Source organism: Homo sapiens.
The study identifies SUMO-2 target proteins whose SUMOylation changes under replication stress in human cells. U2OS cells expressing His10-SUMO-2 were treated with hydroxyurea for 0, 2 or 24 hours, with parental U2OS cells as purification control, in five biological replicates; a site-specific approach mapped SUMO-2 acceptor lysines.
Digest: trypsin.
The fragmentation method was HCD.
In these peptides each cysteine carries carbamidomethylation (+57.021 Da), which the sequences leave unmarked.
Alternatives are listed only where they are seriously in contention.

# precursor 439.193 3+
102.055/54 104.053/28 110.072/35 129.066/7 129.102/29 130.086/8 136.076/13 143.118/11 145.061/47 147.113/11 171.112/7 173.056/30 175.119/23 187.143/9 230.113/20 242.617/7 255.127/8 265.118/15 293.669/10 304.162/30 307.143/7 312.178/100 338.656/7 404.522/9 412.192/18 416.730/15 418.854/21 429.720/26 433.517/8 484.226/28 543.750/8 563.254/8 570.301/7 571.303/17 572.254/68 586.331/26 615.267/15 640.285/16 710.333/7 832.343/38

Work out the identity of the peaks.
175.119: y1
312.178: y2
484.226: y4
242.617: y4^2
615.267: y5
543.750: y9^2
173.056: b1
832.343: b7
563.254: y10-18^2
145.061: a1
433.517: precursor-17^3
102.055: immonium E
104.053: immonium M
110.072: immonium H

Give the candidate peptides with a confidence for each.
(+43.01)-EGSRPMMGDHR
ID confidence: very strong

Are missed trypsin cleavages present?
No missed cleavages.

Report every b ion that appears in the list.
b1 and b7.